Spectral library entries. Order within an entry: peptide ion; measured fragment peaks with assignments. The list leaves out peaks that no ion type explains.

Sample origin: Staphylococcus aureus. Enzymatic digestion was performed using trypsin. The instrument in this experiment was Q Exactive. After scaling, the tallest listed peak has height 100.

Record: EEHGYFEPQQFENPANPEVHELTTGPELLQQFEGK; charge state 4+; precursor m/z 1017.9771
120.081 20 imm(F)
204.134 12 y2
212.103 6 internal NP
226.118 30 internal PQ
277.118 13 internal FE
283.140 18 internal NPA
315.165 6 y3-H2O
333.176 8 y3
354.176 31 internal PQQ
391.161 9 internal FEN
396.152 9 b3
435.162 6 b4-H2O
453.174 9 b4
480.245 17 y4
588.241 6 a5
592.272 8 internal PEVHE
598.224 6 b5-H2O
608.303 19 y5
616.233 18 b5
630.287 9 internal PQQFE
705.355 5 internal PEVHEL
719.333 9 y6-NH3
736.361 18 y6
744.333 11 internal PQQFEN
745.295 7 b6-H2O
763.303 21 b6
849.446 22 y7
864.349 5 a7
874.334 29 b7-H2O
892.345 100 b7
962.528 14 y8
1117.461 12 b9
1133.568 6 y20++
1188.624 30 y10
1245.514 43 b10
1245.635 21 y11
1339.157 7 y24++
1346.686 12 y12
1374.574 6 b11-H2O
1392.587 6 b11
1412.686 7 y25++
1447.736 13 y13
1521.627 9 b12
1560.828 7 y14
1635.676 7 b13
1826.929 7 y16
2152.087 25 y19
2337.160 5 y21
2434.225 39 y22
2548.268 15 y23
2660.302 6 y24-NH3
Assignment confidence: confident